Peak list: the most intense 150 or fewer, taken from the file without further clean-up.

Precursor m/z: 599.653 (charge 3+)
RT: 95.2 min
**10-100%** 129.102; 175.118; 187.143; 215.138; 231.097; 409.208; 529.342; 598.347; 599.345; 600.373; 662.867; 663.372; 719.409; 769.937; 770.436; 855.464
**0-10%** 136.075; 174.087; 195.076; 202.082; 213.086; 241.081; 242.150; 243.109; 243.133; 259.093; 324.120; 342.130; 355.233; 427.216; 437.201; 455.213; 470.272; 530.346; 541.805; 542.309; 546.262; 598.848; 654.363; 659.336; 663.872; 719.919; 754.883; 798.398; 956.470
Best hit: EETIELARPVLQQDR (confidence 0.99)
Molecular formula: C76H129N23O27
Share of listed intensity explained: 48%
Protein match: Clathrin heavy chain (CHC1, P22137)
Residues: 434-448
Fragment assignments: y1 (175.118); int TI-CO (187.143); int TI (215.138); a2 (231.097); b2-H2O (241.081); int LQ (242.150); int IE (243.133); b2 (259.093); b3-H2O (342.130); b4-H2O (455.213); int ELAR (470.272); y9(2+) (541.805); y9(2+) 13C (542.309); y4 (546.262); y11(2+) (662.867); y11(2+) 13C (663.372); y11(2+) 13C2 (663.872); y12(2+) (719.409); y13(2+) (769.937); y13(2+) 13C (770.436); y7 (855.464)

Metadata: Organism: Saccharomyces cerevisiae. Conditions of this sample: material: whole cell lysate, affinity pulldown eluate; medium: YPD; time: mid-exponential phase. Proteolysis: trypsin. Recorded on Q Exactive.